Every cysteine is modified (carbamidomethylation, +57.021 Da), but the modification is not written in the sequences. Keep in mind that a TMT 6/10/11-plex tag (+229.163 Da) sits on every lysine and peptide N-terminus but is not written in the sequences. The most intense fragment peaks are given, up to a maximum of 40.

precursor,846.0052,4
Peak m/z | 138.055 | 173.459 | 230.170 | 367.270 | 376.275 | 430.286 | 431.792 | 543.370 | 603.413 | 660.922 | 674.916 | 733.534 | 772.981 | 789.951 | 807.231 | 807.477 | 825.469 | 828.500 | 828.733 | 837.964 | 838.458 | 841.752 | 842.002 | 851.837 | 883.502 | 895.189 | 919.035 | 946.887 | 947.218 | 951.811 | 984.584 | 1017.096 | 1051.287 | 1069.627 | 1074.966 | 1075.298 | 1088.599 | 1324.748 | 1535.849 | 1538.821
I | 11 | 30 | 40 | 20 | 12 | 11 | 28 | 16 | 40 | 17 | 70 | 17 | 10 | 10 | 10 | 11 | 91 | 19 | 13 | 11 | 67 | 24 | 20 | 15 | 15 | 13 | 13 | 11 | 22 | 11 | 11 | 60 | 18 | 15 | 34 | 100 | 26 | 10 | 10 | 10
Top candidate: SLIGVEYKPVSATGAEDKDKK
Est. probability: 0.90
PTMs: only the fixed ones
Molecular formula: C138[13C]20H263N30[15N]5O44
Intensity explained: 50%
Bond coverage: 9 of 20
Source protein: Bifunctional glutamate/proline--tRNA ligase (EPRS1, P07814)
Matched peaks:
674.916 b(8)^2+
1017.096 y(13)^2+
230.170 tag ion
603.413 y(4)^2+
1088.599 b(17)^2+
841.752 precursor-NH3^4+
947.218 y(18)^3+ isotope
842.002 precursor-NH3^4+ isotope
367.270 y(2)^2+
828.500 b(6)
660.922 y(5)^2+
733.534 y(2)
543.370 b(3)
851.837 y(15)^3+
883.502 b(19)^3+
919.035 y(11)^2+
376.275 y(1)
946.887 y(18)^3+
984.584 y(19)^3+
430.286 b(2)
772.981 b(10)^2+
1324.748 b(19)^2+

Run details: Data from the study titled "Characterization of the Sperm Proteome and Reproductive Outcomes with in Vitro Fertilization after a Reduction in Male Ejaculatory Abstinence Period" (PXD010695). The origin of the sample is Homo sapiens. Recorded for this sample: material: sperm from semen; clinical group: normal. Proteins were digested with trypsin. Acquisition details: instrument Orbitrap Fusion, fragmentation HCD.